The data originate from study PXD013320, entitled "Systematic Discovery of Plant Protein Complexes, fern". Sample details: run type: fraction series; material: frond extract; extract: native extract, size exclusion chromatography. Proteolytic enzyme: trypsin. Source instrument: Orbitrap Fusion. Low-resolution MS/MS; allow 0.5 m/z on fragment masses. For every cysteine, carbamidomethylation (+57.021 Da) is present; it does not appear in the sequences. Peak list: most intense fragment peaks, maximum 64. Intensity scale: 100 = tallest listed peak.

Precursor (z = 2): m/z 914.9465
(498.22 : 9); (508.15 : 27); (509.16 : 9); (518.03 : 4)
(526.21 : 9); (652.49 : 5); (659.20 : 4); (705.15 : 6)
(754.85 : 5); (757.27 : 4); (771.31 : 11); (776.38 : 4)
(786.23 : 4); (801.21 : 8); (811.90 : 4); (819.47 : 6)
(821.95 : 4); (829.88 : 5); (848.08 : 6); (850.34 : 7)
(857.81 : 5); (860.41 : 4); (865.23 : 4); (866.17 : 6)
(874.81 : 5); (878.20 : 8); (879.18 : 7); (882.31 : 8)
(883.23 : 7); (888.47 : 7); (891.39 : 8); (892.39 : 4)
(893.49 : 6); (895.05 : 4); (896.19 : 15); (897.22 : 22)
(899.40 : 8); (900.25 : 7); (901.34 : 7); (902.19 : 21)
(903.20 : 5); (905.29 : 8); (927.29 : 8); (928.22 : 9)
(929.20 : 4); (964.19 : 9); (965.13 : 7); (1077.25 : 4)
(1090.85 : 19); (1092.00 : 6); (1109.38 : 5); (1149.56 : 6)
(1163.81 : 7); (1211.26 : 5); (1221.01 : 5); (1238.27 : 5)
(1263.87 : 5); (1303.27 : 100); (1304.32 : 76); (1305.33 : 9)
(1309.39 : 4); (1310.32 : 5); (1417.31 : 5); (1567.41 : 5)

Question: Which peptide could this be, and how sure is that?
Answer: GLGAGGIPEIGMNAAEESR - 0.99

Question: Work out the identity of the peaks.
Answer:
* 498.22 = a7
* 508.15 = b7-H2O
* 509.16 = b7-H2O iso1
* 526.21 = b7
* 776.38 = y7
* 801.21 = y16^2
* 829.88 = y17^2
* 865.23 = b10
* 964.19 = y9
* 1077.25 = y10
* 1303.27 = y12
* 1304.32 = y12 iso1
* 1309.39 = b15

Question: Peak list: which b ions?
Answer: b7, b10 and b15.

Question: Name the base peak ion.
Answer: The signal at m/z 1303.27 is annotated y12: the last 12 residues (PEIGMNAAEESR), charge 1+.